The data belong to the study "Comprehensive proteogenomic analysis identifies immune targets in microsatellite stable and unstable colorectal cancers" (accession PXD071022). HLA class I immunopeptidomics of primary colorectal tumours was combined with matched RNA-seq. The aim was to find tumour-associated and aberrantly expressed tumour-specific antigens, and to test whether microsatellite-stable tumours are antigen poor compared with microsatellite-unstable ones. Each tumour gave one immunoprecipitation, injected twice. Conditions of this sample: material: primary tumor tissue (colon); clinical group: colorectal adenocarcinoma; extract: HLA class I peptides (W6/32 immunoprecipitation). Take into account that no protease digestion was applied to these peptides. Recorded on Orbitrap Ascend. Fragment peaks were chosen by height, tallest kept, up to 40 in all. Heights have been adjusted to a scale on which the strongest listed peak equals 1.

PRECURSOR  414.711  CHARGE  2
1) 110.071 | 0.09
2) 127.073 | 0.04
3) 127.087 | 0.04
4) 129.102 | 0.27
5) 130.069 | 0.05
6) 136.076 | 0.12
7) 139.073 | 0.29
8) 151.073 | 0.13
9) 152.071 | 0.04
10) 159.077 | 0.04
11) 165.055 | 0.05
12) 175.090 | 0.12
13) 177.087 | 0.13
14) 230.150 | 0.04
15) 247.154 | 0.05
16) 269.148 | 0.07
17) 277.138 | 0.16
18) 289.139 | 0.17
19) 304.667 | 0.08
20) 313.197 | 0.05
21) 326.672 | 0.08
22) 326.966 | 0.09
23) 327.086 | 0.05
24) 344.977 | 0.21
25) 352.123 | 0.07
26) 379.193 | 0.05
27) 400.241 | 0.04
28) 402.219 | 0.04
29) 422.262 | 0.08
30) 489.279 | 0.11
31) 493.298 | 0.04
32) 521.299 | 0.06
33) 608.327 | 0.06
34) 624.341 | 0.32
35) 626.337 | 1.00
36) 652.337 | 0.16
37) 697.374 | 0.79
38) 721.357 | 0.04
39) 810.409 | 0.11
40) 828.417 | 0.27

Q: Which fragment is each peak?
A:
- y2 +SA, 177.087
- y5 +RGV, 489.279
- y6 +H, 626.337
- y7 +A, 697.374
- b5^2+, 277.138
- b6 +V, 652.337
- b6^2+, 326.672
- y2-H2O, 159.077
- y6-H2O, 608.327
- y6-H2O^2+, 304.667
- b7-H2O, 721.357
- a2, 175.090
- a6, 624.341
- prec, 828.417
- internal RGV, 313.197
- imm(H), 110.071

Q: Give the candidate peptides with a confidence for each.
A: MAHRGVSA
P(correct): 0.99

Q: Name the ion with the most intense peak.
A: For m/z 626.337, the assignment is y6: the last 6 residues (HRGVSA), charge 1+.

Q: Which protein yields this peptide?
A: Methylthioribose-1-phosphate isomerase (MRI1, Q9BV20), residues 235 to 242.

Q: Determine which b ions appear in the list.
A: b5 and b6.

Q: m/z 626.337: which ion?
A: The peak at m/z 626.337 comes from y6, that is, the last 6 residues (HRGVSA), charge 1+.